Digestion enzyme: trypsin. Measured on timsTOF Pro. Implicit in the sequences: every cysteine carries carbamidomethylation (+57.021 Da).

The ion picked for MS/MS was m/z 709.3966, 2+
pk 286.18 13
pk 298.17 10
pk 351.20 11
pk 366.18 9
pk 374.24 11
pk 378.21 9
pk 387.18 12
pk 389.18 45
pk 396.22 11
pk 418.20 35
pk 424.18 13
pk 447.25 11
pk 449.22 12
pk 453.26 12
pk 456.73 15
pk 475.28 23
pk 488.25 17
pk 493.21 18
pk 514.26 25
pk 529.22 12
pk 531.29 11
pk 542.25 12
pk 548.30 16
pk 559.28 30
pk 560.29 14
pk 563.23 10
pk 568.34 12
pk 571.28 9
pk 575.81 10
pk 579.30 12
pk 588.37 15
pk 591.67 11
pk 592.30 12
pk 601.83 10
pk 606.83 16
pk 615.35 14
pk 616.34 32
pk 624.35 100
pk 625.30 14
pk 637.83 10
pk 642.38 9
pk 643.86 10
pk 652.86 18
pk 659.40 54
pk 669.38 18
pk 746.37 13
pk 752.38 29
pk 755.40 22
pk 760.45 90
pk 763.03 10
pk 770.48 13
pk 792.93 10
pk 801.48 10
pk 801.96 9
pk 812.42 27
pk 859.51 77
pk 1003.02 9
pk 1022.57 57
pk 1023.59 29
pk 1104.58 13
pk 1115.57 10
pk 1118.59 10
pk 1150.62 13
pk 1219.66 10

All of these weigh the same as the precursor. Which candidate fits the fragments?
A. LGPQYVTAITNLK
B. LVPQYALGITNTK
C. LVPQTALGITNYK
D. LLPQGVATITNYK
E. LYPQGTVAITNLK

Answer: A (LGPQYVTAITNLK). b and y ions matched to peaks: 9 for A, 1 for B, 1 for C, 1 for D and 6 for E.

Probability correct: 0.99
Assignments: 378.21 -> b4-H2O; 389.18 -> PQY internal; 396.22 -> b4; 475.28 -> y4; 488.25 -> PQYV internal; 531.29 -> a5; 542.25 -> b5-NH3; 559.28 -> b5; 575.81 -> y10 2+; 588.37 -> y5; 615.35 -> y11-H2O 2+; 624.35 -> y11 2+; 642.38 -> y6-NH3; 643.86 -> y12-H2O 2+; 652.86 -> y12 2+; 659.40 -> y6; 760.45 -> y7; 812.42 -> b8-H2O; 859.51 -> y8; 1022.57 -> y9; 1150.62 -> y10